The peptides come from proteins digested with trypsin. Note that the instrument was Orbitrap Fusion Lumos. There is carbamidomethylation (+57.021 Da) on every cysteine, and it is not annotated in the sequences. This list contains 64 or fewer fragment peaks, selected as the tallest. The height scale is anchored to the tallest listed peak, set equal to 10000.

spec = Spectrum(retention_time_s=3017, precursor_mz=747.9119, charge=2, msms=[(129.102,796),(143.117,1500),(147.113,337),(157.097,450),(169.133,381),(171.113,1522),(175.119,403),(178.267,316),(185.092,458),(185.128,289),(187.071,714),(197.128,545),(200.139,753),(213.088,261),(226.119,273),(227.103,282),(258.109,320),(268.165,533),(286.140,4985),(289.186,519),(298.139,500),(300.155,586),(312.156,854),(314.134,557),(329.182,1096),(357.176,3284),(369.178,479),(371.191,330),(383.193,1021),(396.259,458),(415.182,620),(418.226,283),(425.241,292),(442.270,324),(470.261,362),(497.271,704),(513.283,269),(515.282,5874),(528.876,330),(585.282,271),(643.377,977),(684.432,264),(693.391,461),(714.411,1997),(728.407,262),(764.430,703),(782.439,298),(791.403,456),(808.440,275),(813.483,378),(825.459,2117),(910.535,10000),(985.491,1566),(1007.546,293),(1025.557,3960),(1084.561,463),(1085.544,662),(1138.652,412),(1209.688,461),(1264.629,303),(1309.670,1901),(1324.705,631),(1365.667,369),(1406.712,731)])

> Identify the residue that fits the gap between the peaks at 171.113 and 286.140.
They sit 115.027 apart, and that matches aspartate (D) (residue mass 115.027).

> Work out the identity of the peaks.
147.113 y(1) +K
289.186 y(3) +AA
418.226 y(4) +E
515.282 y(5) +P
643.377 y(6) +K
714.411 y(7) +A
813.483 y(8) +V
910.535 y(9) +P
1025.557 y(10) +D
513.283 y(10)^2
1138.652 y(11) +I
1209.688 y(12) +A
1324.705 y(13) +D
171.113 b(2) +AV
286.140 b(3) +D
357.176 b(4) +A
470.261 b(5) +I
585.282 b(6) +D
129.102 y(1)-H2O
200.139 y(2)-H2O
497.271 y(5)-H2O
1007.546 y(10)-H2O
143.117 a(2)
329.182 a(4)
169.133 int PV-CO
185.128 int AI
187.071 int DA
197.128 int PV
213.088 int DP
227.103 int PE
268.165 int PVA
298.139 int PEA
300.155 int DAI
312.156 int DPV
369.178 int PEAA
383.193 int DPVA
396.259 int PVAK
415.182 int DAID
425.241 int IDPV

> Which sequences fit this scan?
AVDAIDPVAKPEAAK [secure]
Looks chimeric with: SPPQVCPPASQVAR (2+), giving y(1) 175.119, b(2) 185.092, y(7) 728.407, y(8) 825.459, y(9) 985.491, y(10) 1084.561, y(12) 1309.670, y(13) 1406.712